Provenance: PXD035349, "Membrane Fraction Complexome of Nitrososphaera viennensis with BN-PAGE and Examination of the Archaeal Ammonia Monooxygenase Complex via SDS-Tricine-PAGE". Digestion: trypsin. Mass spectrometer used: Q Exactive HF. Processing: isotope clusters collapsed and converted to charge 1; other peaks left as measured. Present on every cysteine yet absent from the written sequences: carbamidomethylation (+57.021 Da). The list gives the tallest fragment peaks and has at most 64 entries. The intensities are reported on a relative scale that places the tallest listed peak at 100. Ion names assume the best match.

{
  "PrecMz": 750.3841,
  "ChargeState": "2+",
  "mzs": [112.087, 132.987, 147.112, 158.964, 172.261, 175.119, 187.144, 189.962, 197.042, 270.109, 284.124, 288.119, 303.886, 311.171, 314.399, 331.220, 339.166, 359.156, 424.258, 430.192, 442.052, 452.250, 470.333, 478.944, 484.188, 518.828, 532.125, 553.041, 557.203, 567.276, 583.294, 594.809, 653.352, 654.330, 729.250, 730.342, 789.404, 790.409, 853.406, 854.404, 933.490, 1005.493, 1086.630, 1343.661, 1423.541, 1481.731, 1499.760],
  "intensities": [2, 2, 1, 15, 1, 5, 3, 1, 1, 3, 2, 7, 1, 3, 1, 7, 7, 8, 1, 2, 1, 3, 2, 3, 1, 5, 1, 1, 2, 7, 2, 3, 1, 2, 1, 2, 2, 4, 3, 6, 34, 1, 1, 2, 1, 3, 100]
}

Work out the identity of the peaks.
{"175.119": "y1", "331.220": "y2", "933.490": "y8", "339.166": "b3", "452.250": "b4", "567.276": "b5", "730.342": "b6", "583.294": "y5-NH3", "653.352": "y6-H2O", "654.330": "y6-NH3", "311.171": "a3", "424.258": "a4", "1499.760": "p", "270.109": "int GPD", "112.087": "imm. R-NH3"}

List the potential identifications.
1. [Gln->pyro-Glu]-QNILDYVAGPDRR: 99%